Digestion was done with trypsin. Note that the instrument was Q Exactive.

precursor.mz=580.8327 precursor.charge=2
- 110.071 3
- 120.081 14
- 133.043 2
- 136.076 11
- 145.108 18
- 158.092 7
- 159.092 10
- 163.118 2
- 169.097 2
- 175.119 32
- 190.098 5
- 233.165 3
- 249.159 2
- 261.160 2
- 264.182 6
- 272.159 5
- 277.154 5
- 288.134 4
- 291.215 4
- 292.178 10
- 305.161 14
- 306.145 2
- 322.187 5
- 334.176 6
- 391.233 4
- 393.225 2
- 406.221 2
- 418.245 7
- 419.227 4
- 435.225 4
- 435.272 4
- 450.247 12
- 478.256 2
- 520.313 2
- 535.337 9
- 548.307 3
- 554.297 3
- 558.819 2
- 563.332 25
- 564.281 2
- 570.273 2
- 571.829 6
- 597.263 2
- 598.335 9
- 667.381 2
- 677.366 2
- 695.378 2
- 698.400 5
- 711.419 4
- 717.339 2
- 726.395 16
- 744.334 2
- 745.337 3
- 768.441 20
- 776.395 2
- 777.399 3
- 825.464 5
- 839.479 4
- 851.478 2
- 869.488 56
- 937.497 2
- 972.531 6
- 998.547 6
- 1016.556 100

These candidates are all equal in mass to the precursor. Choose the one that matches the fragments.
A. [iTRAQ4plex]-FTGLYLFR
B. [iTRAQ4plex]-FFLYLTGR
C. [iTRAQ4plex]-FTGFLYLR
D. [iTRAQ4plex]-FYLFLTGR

A. Matching the b and y ions to the spectrum gives 13 for A, 3 for B, 7 for C and 3 for D.

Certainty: confident
Assigned peaks:
120.081: immonium F
136.076: immonium Y
145.108: cleaved tag
158.092: y1-NH3
175.119: y1
233.165: int(LF-CO)
249.159: int(LY-CO)
261.160: int(LF)
264.182: a1
272.159: int(TGL)
277.154: int(LY)
292.178: b1
305.161: y2-NH3
322.187: y2
334.176: int(GLY)
393.225: b2
418.245: y3-NH3
435.225: int(TGLY)
435.272: y3
450.247: b3
535.337: a4
563.332: b4
571.829: p-H2O(2+)
598.335: y4
698.400: a5
711.419: y5
726.395: b5
768.441: y6
839.479: b6
851.478: y7-H2O
869.488: y7